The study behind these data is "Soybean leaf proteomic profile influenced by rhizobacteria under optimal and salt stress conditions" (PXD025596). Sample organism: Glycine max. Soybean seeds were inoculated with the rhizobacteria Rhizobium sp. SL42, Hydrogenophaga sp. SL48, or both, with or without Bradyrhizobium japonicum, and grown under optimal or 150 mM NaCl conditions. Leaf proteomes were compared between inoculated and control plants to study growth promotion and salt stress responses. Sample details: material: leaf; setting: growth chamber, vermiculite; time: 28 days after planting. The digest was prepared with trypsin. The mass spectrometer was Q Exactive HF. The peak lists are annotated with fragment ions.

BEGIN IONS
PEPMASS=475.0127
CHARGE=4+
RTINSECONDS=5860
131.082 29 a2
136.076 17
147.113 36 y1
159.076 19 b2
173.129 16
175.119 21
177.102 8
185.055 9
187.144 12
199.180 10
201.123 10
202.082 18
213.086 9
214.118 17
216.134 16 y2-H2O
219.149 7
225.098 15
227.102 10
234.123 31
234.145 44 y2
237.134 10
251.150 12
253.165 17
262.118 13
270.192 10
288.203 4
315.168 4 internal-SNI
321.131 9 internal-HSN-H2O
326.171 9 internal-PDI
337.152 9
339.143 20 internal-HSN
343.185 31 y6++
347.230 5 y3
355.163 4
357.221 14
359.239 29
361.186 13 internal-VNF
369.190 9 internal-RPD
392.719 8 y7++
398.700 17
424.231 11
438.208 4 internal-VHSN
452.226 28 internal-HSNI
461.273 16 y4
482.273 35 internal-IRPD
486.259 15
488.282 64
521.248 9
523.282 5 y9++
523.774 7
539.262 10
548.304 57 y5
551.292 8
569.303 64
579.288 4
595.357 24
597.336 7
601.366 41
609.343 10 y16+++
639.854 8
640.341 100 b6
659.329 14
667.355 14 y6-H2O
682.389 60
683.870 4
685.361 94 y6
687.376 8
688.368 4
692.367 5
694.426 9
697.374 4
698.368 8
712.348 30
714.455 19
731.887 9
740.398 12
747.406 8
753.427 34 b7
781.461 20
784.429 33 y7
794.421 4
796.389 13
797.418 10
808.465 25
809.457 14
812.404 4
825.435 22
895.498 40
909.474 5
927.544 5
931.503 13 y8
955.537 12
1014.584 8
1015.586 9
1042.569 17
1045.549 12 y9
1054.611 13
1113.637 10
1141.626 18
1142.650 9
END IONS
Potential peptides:
#1 ASIRPDIVNFVHSNISK, 99%
Modified residues: none
Chemical formula: C84H137N25O25
Organism: Glycine max
Likely co-fragmented peptide: KVEEPELLEAIR, charge 3, m/z 475.94; its peaks: 175.12 [y1], 288.20 [y2], 359.24 [y3], 486.26 [b4], 488.28 [y4], 601.37 [y5], 712.35 [b6], 714.46 [y6], 825.44 [b7]